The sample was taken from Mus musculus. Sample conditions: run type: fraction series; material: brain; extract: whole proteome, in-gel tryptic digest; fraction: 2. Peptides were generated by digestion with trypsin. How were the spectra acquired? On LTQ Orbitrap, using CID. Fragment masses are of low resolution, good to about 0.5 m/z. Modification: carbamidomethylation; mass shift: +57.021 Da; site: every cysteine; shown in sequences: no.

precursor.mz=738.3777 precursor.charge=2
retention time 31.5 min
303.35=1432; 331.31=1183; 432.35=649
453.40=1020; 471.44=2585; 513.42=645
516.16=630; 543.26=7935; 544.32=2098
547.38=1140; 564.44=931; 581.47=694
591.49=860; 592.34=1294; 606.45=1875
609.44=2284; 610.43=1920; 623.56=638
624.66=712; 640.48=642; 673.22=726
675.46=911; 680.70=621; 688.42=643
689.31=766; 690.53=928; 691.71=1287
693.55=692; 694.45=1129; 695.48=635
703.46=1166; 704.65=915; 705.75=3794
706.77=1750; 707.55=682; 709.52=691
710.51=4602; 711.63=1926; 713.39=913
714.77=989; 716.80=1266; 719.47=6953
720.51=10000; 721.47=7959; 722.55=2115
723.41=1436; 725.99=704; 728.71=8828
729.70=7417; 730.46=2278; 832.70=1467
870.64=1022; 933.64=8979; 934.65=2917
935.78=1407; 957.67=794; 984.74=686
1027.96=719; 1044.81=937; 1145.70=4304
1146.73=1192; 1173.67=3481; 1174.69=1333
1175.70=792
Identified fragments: y(3) +EQR 432.35 | y(5) +SS 606.45 | y(6) +L 719.47 | y(7) +L 832.70 | y(8) +T 933.64 | y(10) +PD 1145.70 | b(3) +SSR 331.31 | b(5) +PD 543.26 | b(8) +TLL 870.64 | b(9) +S 957.67 | b(11) +SE 1173.67 | y(2) or a(3) 303.35 | b(5) 13C 544.32 | y(8) 13C 934.65 | y(10) 13C 1146.73 | b(11) 13C 1174.69
Peptide call: SSRPDTLLSSEQR - 0.99
PTMs: none
Elemental formula: C59H102N20O24
Precursor mass error: +2.2 ppm
Intensity explained: 35%
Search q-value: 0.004
From protein: Microtubule-associated protein 1A (Map1a, Q9QYR6)
Position in protein: 2378-2390
Organism: Mus musculus
Stretches of unproven order: S1-R3, P4-D5, Q12-R13